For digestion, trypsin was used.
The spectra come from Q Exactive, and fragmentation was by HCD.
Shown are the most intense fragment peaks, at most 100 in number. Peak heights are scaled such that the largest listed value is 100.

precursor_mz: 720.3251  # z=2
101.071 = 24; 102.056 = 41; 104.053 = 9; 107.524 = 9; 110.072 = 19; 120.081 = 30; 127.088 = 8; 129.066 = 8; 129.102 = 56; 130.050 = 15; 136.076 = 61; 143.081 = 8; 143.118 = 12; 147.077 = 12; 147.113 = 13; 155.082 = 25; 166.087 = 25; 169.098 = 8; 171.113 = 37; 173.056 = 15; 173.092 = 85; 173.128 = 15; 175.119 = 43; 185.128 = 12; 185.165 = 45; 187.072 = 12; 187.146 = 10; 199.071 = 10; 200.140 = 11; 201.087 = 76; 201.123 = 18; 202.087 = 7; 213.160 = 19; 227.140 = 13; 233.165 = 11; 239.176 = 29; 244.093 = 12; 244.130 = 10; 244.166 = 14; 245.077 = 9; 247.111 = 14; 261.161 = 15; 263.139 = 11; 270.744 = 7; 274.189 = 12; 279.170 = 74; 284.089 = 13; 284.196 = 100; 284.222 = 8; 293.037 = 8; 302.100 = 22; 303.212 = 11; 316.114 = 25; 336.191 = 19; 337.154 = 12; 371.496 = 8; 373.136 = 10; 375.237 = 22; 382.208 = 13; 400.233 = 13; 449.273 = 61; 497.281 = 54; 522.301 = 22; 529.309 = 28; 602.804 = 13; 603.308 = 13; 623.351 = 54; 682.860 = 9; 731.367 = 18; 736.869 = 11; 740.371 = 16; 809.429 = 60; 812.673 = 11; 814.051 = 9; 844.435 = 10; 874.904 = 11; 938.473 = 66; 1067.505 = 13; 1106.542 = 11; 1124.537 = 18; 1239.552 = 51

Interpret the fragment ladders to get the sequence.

With a charge of 2+, the precursor at m/z 720.3251 amounts to 1438.636 Da as a neutral molecule.

y ions in order from the C-terminus, measured from water plus a proton (19.018):
y1 175.119: +156.101 = R
y2 274.189: +99.070 = V
y3 375.237: +101.048 = T
y4 522.301: +147.064 = F
y5 623.351: +101.050 = T
y6 809.429: +186.078 = W
y7 938.473: +129.044 = E
y8 1067.505: +129.032 = E
y9 1124.537: +57.032 = G
y10 1239.552: +115.015 = D
MH+ minus the last y ion: 200.09 = a gap (could be A + E, in either order)

Take a proton (1.007) as the start and read the b series from the N-terminus:
b2 201.087: +200.080 = a gap (could be A + E, in either order)
b3 316.114: +115.027 = D
b4 373.136: +57.022 = G

Reading, N- to C-terminus: [gap 200.080]DGEEWTFTVR (unresolved stretches are given as masses).

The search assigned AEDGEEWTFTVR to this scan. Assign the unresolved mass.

- AE: calculated 200.080, observed 200.080
Whole peptide: calculated 1438.636 Da, measured 1438.636.

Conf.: 0.99
Ion assignments:
Imm-E	102.056
Imm-F	120.081
a2	173.092
y1	175.119
b2	201.087
y2	274.189
internal-EDG-18	284.089
internal-EDG	302.100
b3	316.114
b4	373.136
y3	375.237
y4	522.301
y5	623.351
y6	809.429
y7	938.473
y8	1067.505
y9	1124.537
y10	1239.552